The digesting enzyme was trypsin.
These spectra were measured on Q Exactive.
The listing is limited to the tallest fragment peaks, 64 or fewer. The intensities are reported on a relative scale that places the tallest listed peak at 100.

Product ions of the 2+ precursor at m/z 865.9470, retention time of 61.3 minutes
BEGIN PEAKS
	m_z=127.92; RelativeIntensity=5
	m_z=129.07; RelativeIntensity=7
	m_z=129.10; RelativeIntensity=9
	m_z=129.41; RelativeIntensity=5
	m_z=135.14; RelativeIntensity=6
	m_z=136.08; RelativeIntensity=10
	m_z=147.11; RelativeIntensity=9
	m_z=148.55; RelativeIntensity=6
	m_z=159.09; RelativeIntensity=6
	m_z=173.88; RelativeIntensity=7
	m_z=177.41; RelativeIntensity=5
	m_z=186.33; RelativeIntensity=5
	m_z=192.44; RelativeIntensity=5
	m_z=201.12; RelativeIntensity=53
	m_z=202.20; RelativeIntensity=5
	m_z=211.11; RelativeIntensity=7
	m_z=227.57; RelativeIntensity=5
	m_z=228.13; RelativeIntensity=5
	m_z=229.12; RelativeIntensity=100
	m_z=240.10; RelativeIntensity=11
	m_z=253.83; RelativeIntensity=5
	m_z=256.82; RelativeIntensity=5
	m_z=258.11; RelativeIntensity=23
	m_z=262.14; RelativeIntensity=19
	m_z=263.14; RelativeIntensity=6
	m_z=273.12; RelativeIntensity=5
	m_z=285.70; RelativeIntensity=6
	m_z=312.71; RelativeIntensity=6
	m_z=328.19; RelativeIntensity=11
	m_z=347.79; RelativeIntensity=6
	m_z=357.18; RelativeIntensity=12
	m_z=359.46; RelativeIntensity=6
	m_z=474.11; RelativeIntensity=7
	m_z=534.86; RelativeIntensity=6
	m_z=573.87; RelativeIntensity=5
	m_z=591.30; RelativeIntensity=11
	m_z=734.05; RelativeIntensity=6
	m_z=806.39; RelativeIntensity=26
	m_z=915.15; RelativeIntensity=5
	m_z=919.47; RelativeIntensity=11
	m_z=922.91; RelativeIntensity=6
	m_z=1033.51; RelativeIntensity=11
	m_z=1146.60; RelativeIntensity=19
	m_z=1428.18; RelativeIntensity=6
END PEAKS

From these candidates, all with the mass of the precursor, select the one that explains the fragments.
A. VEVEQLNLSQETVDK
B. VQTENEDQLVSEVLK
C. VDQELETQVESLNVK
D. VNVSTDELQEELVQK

A (VEVEQLNLSQETVDK). b and y ions that find a matching peak: 9 for A, 2 for B, 2 for C and 1 for D.

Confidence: very strong, 99%
Assigned peaks:
129.10: y1-H2O
147.11: y1
201.12: a2
211.11: b2-H2O
228.13: int. LN
229.12: b2
240.10: int. EQ-H2O
258.11: int. EQ
262.14: y2
328.19: b3
357.18: int. VEQ
591.30: y5
806.39: y7
919.47: y8
1033.51: y9
1146.60: y10